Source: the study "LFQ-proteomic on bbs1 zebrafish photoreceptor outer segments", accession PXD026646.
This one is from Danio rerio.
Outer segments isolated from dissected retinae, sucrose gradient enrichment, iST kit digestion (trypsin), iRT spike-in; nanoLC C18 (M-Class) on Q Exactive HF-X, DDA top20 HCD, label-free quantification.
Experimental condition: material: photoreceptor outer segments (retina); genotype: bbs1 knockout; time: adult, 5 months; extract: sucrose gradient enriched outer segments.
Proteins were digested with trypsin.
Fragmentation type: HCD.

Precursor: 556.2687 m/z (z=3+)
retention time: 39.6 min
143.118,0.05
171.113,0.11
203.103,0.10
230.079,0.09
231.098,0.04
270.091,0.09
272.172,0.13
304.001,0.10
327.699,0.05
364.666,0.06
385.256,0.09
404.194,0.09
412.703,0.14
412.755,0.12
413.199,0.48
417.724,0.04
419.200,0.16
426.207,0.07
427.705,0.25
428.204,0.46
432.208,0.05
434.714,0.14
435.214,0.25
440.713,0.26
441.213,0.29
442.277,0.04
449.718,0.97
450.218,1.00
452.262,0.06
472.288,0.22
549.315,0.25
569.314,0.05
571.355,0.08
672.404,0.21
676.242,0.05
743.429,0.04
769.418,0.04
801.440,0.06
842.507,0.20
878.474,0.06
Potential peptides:
  TETDNDLTDLPPAHK: 85%
Modified residues: none
Formula: C70H111N19O28
Monoisotopic mass: 1665.7846 Da
Precursor error: -0.2 ppm
Intensity explained: 8%
Protein: Nectin 1b isoform X2 (nectin1b, A0AC58HTE5)
Protein positions: 418-432
Taxon: Danio rerio
Neutral mass: 1665.784 Da
Stretches of unproven order: T1-E2, T3-D6, T8-L10, P12-K15
Peak annotations: a2 203.103, b2 231.098, y4 452.262, y5 549.315, b6 676.242, y8 878.474